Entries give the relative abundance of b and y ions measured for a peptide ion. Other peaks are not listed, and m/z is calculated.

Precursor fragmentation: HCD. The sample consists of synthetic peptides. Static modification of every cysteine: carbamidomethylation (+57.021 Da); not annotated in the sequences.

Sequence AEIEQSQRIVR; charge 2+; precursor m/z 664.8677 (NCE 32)
MZ=175.119|INT=74 [y1],MZ=201.087|INT=45 [b2],MZ=274.187|INT=9 [y2],MZ=314.171|INT=18 [b3],MZ=336.219|INT=1 [y5²⁺]
MZ=379.735|INT=4 [y6²⁺],MZ=387.271|INT=11 [y3],MZ=443.214|INT=9 [b4],MZ=443.764|INT=53 [y7²⁺],MZ=471.736|INT=9 [b8²⁺]
MZ=508.286|INT=7 [y8²⁺],MZ=528.278|INT=2 [b9²⁺],MZ=543.373|INT=2 [y4],MZ=564.828|INT=100 [y9²⁺],MZ=571.272|INT=3 [b5]
MZ=629.349|INT=6 [y10²⁺],MZ=658.304|INT=2 [b6],MZ=671.431|INT=1 [y5],MZ=758.463|INT=4 [y6],MZ=942.464|INT=10 [b8]
MZ=1015.564|INT=4 [y8],MZ=1055.548|INT=11 [b9],MZ=1128.648|INT=1 [y9],MZ=1154.616|INT=34 [b10]

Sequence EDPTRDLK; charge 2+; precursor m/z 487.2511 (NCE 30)
MZ=147.113|INT=20 [y1],MZ=245.077|INT=8 [b2],MZ=260.197|INT=22 [y2],MZ=365.216|INT=100 [y6²⁺],MZ=375.224|INT=2 [y3]
MZ=422.730|INT=8 [y7²⁺],MZ=531.325|INT=2 [y4],MZ=599.278|INT=1 [b5],MZ=632.373|INT=7 [y5],MZ=714.305|INT=14 [b6]
MZ=729.425|INT=43 [y6],MZ=827.389|INT=8 [b7],MZ=844.452|INT=3 [y7]

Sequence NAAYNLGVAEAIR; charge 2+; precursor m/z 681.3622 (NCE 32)
MZ=175.119|INT=15 [y1],MZ=186.087|INT=75 [b2],MZ=257.124|INT=59 [b3],MZ=288.203|INT=4 [y2],MZ=359.240|INT=13 [y3]
MZ=414.751|INT=1 [y8²⁺],MZ=420.188|INT=6 [b4],MZ=488.283|INT=8 [y4],MZ=534.231|INT=3 [b5],MZ=559.320|INT=33 [y5]
MZ=647.315|INT=6 [b6],MZ=658.388|INT=13 [y6],MZ=704.336|INT=1 [b7],MZ=715.410|INT=100 [y7],MZ=803.405|INT=1 [b8]
MZ=828.494|INT=32 [y8],MZ=942.537|INT=50 [y9],MZ=1105.600|INT=45 [y10],MZ=1176.637|INT=20 [y11],MZ=1187.605|INT=1 [b12]
MZ=1247.674|INT=1 [y12]

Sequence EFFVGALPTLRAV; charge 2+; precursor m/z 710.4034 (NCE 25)
MZ=118.086|INT=1 [y1],MZ=189.123|INT=1 [y2],MZ=277.118|INT=33 [b2],MZ=328.708|INT=1 [y6²⁺],MZ=345.224|INT=5 [y3]
MZ=385.250|INT=1 [y7²⁺],MZ=420.769|INT=1 [y8²⁺],MZ=424.187|INT=45 [b3],MZ=449.279|INT=1 [y9²⁺],MZ=458.309|INT=2 [y4]
MZ=498.814|INT=3 [y10²⁺],MZ=523.255|INT=10 [b4],MZ=559.356|INT=2 [y5],MZ=572.348|INT=6 [y11²⁺],MZ=580.277|INT=3 [b5]
MZ=616.345|INT=1 [b11²⁺],MZ=645.882|INT=1 [y12²⁺],MZ=651.314|INT=15 [b6],MZ=651.864|INT=1 [b12²⁺],MZ=656.409|INT=100 [y6]
MZ=764.398|INT=11 [b7],MZ=769.493|INT=23 [y7],MZ=840.530|INT=13 [y8],MZ=861.451|INT=1 [b8],MZ=897.552|INT=65 [y9]
MZ=962.498|INT=1 [b9],MZ=996.620|INT=18 [y10],MZ=1075.582|INT=1 [b10],MZ=1143.688|INT=6 [y11],MZ=1231.683|INT=1 [b11]

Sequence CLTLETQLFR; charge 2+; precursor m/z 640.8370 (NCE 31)
MZ=175.119|INT=7 [y1],MZ=274.122|INT=25 [b2],MZ=322.187|INT=6 [y2],MZ=375.170|INT=24 [b3],MZ=435.271|INT=5 [y3]
MZ=488.254|INT=1 [b4],MZ=563.330|INT=7 [y4],MZ=617.296|INT=1 [b5],MZ=664.378|INT=27 [y5],MZ=793.420|INT=41 [y6]
MZ=906.504|INT=40 [y7],MZ=1007.552|INT=100 [y8],MZ=1120.636|INT=4 [y9]